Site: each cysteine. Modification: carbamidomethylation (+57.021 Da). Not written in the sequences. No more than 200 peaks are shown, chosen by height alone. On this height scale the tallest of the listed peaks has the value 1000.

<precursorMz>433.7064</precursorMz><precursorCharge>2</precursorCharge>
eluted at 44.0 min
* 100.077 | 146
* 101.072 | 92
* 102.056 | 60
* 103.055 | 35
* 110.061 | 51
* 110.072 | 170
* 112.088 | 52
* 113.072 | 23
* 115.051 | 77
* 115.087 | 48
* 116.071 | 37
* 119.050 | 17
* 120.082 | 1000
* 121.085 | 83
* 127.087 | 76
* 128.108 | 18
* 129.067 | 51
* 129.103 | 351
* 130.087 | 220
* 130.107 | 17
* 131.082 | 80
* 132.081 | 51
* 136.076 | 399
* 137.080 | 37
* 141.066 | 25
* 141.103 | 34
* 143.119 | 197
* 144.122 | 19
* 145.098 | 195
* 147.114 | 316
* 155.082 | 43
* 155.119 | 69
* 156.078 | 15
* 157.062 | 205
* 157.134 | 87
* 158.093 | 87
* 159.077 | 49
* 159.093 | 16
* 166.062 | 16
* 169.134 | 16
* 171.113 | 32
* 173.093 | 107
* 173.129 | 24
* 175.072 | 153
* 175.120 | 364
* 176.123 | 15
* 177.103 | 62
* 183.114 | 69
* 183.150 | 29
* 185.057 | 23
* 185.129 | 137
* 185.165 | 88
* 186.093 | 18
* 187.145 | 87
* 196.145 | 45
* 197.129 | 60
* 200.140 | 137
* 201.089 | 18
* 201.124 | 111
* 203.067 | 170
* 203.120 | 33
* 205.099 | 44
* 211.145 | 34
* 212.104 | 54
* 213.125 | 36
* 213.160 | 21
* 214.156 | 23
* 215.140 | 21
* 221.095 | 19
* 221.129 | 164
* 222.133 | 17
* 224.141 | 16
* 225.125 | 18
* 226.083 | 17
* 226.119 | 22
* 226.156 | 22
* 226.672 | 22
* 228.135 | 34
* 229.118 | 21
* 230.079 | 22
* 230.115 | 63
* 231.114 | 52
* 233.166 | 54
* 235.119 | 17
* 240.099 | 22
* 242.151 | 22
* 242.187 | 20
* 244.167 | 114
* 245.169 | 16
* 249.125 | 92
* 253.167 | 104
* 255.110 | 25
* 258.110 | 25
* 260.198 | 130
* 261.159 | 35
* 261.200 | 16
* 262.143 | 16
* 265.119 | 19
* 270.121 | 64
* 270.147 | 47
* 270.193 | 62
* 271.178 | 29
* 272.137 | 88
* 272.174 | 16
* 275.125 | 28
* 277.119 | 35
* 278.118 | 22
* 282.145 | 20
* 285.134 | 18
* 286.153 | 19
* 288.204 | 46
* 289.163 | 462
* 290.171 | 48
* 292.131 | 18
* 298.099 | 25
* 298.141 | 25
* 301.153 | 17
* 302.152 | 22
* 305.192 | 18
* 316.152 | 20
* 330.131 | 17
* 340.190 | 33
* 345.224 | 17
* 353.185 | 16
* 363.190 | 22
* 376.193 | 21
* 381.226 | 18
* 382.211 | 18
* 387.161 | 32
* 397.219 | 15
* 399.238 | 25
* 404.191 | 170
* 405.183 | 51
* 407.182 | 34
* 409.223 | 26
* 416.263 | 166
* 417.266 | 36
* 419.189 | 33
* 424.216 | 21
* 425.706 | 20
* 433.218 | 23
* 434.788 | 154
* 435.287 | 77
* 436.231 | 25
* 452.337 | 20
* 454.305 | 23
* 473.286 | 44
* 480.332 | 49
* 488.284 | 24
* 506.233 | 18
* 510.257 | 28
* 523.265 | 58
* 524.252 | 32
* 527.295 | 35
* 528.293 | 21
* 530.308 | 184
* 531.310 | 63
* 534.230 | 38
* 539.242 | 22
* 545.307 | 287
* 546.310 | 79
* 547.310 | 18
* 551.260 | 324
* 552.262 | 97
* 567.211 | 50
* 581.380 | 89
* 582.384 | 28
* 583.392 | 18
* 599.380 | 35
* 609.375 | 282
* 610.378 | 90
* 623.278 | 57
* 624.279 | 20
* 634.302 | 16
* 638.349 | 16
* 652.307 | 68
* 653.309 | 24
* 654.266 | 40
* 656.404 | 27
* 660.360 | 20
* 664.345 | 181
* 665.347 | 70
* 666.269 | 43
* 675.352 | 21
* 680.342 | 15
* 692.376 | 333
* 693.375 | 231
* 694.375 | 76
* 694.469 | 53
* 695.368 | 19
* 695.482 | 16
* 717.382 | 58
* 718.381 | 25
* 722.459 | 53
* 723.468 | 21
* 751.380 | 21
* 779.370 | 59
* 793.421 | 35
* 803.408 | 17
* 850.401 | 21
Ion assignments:
120.082,immonium F
289.163,y_2
175.120,y_1
551.260,y_4
664.345,y_5
404.191,y_3
203.067,b_2
175.072,a_2
552.262,y_4 M+1
272.137,y_2-17
158.093,y_1-17
121.085,immonium F M+1
665.347,y_5 M+1
779.370,y_6
112.088,immonium R-17
534.230,y_4-17
387.161,y_3-17
298.141,b_3-18
185.057,b_2-18
316.152,b_3
176.123,y_1 M+1
Top candidate: SDLFDNR (confidence 99%)
Modified residues: none
Monoisotopic mass: 865.3930 Da
Cleavages seen: 6 of 6
Neutral mass: 865.398 Da
Likely also present: GLYGGLQR, 2+, precursor 432.24. Ions: b_2 171.113, y_3 416.263, y_4 473.286, y_5 530.308, y_6 693.375

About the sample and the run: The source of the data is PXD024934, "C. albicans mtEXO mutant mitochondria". Biological source: Candida albicans. Sample details: material: isolated mitochondria; extract: FASP trypsin digest. The proteins had been digested by trypsin. Spectra from LTQ Orbitrap Elite, fragmentation method HCD.